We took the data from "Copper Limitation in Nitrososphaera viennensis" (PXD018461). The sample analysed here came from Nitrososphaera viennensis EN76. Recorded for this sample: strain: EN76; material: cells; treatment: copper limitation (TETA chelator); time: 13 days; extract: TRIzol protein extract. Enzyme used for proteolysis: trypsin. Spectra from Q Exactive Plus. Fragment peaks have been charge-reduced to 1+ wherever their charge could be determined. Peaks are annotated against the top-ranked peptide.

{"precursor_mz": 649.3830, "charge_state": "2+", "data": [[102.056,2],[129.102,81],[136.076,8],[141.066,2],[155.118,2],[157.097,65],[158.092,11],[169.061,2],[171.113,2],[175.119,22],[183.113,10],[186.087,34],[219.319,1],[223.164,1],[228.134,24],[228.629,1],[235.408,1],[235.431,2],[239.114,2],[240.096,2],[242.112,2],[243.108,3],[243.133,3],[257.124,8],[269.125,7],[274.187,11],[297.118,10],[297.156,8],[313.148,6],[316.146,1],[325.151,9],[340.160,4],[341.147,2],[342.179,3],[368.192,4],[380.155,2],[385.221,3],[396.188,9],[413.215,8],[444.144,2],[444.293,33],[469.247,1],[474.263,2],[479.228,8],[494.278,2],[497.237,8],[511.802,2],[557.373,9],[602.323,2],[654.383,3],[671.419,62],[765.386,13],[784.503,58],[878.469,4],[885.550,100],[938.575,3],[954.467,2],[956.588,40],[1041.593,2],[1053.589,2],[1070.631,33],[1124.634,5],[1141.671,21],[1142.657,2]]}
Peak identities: y1 (175.119); y2 (274.187); y4 (444.293); y5 (557.373); y6 (671.419); y7 (784.503); y8 (885.550); y9 (956.588); y10 (1070.631); y11 (1141.671); b2 (157.097); b3 (228.134); b4 (342.179); b5 (413.215); y1-NH3 (158.092); y9-H2O (938.575); y11-NH3 (1124.634); b4-NH3 (325.151); b5-NH3 (396.188); b6-NH3 (497.237); a2 (129.102); a5 (385.221); internal VA (171.113); internal AN (186.087); internal ANA (257.124)
Assignment: GVANATINLGIVR
Conf.: high, 99%
PTMs: none; Monoisotopic mass: 1296.7514 Da; Precursor error: +0.0 ppm; Cleavages seen: 10 of 12; Species: Nitrososphaera viennensis; Precursor neutral mass: 1296.751 Da; Stretches of unproven order: G1-V2, G10-I11